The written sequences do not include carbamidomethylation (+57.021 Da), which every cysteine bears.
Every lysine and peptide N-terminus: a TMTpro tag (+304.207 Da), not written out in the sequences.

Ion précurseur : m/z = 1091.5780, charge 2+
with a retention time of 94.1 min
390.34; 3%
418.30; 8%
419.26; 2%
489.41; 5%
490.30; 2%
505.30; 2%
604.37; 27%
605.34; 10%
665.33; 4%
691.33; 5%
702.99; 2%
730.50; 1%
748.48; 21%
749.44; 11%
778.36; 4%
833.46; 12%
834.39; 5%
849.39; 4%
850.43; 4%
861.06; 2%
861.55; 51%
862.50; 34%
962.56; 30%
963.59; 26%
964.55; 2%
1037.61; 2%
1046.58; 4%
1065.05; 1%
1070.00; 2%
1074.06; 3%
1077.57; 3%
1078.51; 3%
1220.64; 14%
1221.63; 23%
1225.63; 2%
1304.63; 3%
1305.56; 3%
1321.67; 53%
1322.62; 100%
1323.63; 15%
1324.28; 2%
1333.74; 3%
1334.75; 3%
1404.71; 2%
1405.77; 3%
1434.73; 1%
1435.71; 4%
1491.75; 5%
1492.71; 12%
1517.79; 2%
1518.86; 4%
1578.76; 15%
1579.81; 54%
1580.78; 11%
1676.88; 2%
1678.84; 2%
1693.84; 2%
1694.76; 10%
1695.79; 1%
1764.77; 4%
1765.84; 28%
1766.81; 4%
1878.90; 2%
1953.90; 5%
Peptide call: LADSGIPFDLALCSTAAR - high, 99%
Formula: C89[13C]7H157N23[15N]2O30S; Precursor mass error: -0.5 ppm; Share of listed intensity explained: 48%; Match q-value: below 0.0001; Source protein: Phosphohistidine phosphatase SixA (KY5_1713c, A0A291Q4R7); Protein positions: 44-61; Neutral mass: 2181.141 Da; Order not fixed by the main ion series: L1-A2, P7-D9, S14-R18
Fragment ions: 1321.67 y12, 861.55 b6, 862.50 b6 M+1, 962.56 y9, 604.37 b3, 748.48 b5, 1578.76 y15, 1220.64 b9, 833.46 a6, 749.44 b5 M+1, 605.34 b3 M+1, 418.30 y4 or b1, 691.33 b4, 489.41 b2, 1491.75 y14, 849.39 y8, 665.33 y6, 778.36 y7, 1333.74 b10, 390.34 a1, 1304.63 y12-NH3, 1693.84 y16, 505.30 y5, 1404.71 b11, 490.30 b2 M+1, 1517.79 b12, 730.50 b5-H2O, 1434.73 y13

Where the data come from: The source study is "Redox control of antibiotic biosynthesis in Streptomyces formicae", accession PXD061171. The biological material was derived from Streptomyces formicae. Sample details: material: whole-cell biomass; medium: SFM agar; time: 5 days growth. Enzyme used for proteolysis: trypsin. MS/MS on Orbitrap Eclipse, fragmentation by CID. Expect fragment mass errors of up to 0.5 m/z.